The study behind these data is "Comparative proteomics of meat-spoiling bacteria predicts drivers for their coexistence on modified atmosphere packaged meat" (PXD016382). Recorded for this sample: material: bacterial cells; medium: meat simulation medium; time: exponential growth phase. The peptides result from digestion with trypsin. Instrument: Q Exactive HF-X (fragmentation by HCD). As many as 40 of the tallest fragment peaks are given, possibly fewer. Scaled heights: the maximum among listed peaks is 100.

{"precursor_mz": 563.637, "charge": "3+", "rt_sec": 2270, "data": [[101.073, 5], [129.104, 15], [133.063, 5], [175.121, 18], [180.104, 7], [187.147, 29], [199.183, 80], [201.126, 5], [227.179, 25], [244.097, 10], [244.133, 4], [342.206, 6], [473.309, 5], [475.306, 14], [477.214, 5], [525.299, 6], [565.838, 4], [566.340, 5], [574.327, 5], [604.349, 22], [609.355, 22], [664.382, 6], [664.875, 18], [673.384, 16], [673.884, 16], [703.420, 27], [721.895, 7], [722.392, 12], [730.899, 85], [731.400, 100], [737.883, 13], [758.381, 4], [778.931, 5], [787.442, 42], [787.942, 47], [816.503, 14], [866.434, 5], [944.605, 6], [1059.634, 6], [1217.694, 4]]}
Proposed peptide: TIGDSVDKDAIAN(+0.98)AVAK, tentative
Assignments:
187.147 a2
201.126 y2-NH3
574.327 y6
737.883 y15++